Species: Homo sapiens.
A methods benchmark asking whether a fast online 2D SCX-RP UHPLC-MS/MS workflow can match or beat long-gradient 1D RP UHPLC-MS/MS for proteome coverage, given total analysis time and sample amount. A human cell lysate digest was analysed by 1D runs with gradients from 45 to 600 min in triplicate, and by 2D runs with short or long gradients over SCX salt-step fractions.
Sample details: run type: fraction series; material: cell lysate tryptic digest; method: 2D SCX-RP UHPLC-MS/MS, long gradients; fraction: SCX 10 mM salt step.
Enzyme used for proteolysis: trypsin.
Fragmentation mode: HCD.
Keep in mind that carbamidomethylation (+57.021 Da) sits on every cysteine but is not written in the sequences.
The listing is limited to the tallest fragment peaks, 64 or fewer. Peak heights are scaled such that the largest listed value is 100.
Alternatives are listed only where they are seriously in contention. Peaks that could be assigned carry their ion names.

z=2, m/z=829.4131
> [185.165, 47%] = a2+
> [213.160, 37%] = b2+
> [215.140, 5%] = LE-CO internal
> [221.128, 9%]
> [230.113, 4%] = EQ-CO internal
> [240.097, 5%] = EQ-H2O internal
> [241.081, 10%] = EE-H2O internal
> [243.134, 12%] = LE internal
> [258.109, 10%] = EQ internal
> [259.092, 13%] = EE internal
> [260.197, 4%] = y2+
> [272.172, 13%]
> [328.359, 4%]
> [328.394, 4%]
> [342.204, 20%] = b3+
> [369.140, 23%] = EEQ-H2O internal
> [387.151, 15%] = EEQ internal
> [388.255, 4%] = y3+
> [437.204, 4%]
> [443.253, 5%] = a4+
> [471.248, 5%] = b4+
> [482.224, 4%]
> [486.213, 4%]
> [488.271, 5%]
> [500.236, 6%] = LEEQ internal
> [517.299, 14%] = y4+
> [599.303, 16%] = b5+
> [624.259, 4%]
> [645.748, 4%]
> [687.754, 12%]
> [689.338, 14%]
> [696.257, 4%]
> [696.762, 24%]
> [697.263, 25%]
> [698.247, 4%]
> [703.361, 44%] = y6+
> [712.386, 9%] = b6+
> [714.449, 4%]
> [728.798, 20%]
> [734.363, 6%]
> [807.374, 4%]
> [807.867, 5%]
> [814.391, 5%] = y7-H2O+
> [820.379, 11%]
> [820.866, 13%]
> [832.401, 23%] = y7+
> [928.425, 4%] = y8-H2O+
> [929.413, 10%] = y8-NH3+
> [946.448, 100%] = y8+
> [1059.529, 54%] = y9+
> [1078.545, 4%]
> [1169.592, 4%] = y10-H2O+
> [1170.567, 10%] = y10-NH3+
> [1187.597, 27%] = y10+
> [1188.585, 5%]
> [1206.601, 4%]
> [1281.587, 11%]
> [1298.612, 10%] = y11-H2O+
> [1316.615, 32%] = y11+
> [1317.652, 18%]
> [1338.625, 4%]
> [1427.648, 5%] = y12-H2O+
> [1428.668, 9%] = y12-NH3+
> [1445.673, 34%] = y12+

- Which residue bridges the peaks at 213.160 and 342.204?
  Subtraction gives 129.044, which matches the residue mass of glutamate (E) (129.043).

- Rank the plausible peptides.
  * VLEEQINEGEQ[Deamidated]QLK, probability 0.95